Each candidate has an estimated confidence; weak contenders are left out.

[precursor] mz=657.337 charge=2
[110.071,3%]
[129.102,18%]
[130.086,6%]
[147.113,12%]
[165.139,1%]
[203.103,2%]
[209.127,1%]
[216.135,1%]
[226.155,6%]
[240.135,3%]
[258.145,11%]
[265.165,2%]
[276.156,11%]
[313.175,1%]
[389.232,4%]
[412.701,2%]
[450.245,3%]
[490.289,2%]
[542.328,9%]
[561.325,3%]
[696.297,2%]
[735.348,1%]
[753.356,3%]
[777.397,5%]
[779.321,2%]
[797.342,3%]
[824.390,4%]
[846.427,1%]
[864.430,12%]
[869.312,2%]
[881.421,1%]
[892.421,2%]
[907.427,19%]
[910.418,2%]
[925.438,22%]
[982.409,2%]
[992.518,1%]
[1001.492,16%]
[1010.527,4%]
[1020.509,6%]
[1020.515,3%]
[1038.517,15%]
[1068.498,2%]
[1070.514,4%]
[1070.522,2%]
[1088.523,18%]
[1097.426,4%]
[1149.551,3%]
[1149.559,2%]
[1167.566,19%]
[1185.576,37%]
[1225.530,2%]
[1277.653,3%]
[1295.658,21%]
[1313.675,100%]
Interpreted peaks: {"110.071": "imm. H", "129.102": "y1-18", "130.086": "y1-17", "147.113": "y1", "209.127": "b2-17", "226.155": "b2", "258.145": "y2-18", "276.156": "y2", "412.701": "b8^2+", "450.245": "b4", "490.289": "y4", "561.325": "y5", "735.348": "b7-18", "753.356": "b7", "777.397": "y7", "824.390": "b8", "846.427": "y8-18", "864.430": "y8", "907.427": "b9-18", "925.438": "b9", "1001.492": "y9", "1010.527": "a10", "1020.509": "b10-18", "1038.517": "b10", "1070.514": "y10-18", "1088.523": "y10", "1149.551": "b11-18", "1167.566": "b11", "1185.576": "y11", "1313.675": "prec"}
Proposed sequence: KPSHSSEATIEK (0.99)
Modified residues: none
Formula: C55H92N16O21
Matched intensity: 82%
Order not fixed by the main ion series: S6-E7

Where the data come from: Organism of origin: Acipenser baerii. The peptides result from digestion with trypsin. Instrument for these spectra: Orbitrap Exploris 480.